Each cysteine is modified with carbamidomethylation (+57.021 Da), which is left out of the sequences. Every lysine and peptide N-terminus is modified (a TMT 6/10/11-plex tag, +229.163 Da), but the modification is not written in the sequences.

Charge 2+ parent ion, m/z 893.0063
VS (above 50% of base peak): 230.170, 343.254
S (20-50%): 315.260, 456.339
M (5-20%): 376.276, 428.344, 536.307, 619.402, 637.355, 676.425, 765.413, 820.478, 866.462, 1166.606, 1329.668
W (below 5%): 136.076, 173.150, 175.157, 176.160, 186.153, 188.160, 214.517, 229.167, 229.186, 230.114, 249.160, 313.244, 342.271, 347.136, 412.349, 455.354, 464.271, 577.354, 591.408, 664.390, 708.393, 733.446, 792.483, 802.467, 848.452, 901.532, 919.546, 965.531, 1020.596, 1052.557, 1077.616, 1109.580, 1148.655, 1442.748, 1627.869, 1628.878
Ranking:
#1 IIYGGSVTGATCK [0.99]
Precursor error: +4.1 ppm; Explained intensity: 89%; Bonds covered: 12 of 12; Source protein: Triosephosphate isomerase (Tpi1, P17751); Position in protein: 207-219; Precursor neutral mass: 1783.998 Da; Order not shown by the fragments: none
Peak labels: imm(Y) = 136.076; internal TGA = 230.114; whole tag = 230.170; a1 = 315.260; b1 = 343.254; y1 = 376.276; a2 = 428.344; b2 = 456.339; y2 = 536.307; a3 = 591.408; b3 = 619.402; y3 = 637.355; b4 = 676.425; y4 = 708.393; b5 = 733.446; y5 = 765.413; a6 = 792.483; b6-H2O = 802.467; b6 = 820.478; y6-H2O = 848.452; y6 = 866.462; b7-H2O = 901.532; b7 = 919.546; y7 = 965.531; b8 = 1020.596; y8 = 1052.557; b9 = 1077.616; y9 = 1109.580; b10 = 1148.655; y10 = 1166.606; y11 = 1329.668; y12 = 1442.748

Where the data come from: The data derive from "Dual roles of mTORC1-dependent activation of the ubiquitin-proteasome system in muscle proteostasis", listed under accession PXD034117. The sample was sourced from Mus musculus. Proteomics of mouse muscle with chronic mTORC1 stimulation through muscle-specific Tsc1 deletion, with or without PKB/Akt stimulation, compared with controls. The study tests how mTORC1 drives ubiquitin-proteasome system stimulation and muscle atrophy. Sample details: material: skeletal muscle. Digestion protease: trypsin. Analysis was carried out on Q Exactive HF.